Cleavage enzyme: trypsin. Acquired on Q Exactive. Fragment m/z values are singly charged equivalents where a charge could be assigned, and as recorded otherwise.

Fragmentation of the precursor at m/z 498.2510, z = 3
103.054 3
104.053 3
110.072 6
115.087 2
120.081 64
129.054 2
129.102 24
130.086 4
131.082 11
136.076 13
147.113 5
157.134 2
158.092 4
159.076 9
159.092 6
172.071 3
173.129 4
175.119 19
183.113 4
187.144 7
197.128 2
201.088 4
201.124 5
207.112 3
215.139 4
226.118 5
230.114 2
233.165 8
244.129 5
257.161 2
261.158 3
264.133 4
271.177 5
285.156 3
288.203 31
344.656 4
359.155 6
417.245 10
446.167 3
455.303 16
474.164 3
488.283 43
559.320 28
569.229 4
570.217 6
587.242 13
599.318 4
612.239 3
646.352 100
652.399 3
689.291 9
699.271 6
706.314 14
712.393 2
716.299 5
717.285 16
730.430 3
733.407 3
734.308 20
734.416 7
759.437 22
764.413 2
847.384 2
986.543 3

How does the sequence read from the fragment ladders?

Precursor neutral mass is 1491.731 Da (m/z 498.2510, charge state 3+).

From a start of water plus a proton (19.018), the y ions read from the C-terminal end:
y1 175.119: +156.101 = R
y2 288.203: +113.084 = L/I
y3 417.245: +129.042 = E
y4 488.283: +71.038 = A
y5 559.320: +71.037 = A
y6 646.352: +87.032 = S
y7 759.437: +113.085 = L/I
End of the y ladder to MH+: 733.30 = an unassigned stretch

b series from the N-terminal end, starting value H+ (1.007):
b2 244.129: +243.122 = possibly D + K, or R + S (order not shown)
b3 359.155: +115.026 = D
b(n) 587.242: +228.087 = possibly M + P, or N + N (order not shown)
b(n) 734.308: +147.066 = F

So far the sequence reads <243.122>D<228.087>FLSAAELR, with masses in place of the unread parts. I and L are not distinguished.

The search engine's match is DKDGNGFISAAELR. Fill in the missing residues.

- DK: calculated 243.122, observed 243.122
- GNG: calculated 228.086, observed 228.087
The whole peptide comes to 1491.732 Da, against 1491.731 measured.

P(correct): 98%
Peak labels:
120.081 immonium F
131.082 int. SA-CO
158.092 y1-NH3
159.076 int. SA
172.071 int. GN
173.129 int. IS-CO
175.119 y1
183.113 int. IS-H2O
201.088 int. AE
201.124 int. IS
226.118 b2-H2O
230.114 int. SAA
233.165 int. FI-CO
244.129 b2
261.158 int. FI
271.177 y2-NH3
288.203 y2
359.155 b3
417.245 y3
488.283 y4
559.320 y5
569.229 b6-H2O
570.217 b6-NH3
587.242 b6
646.352 y6
706.314 a7
716.299 b7-H2O
717.285 b7-NH3
734.308 b7
759.437 y7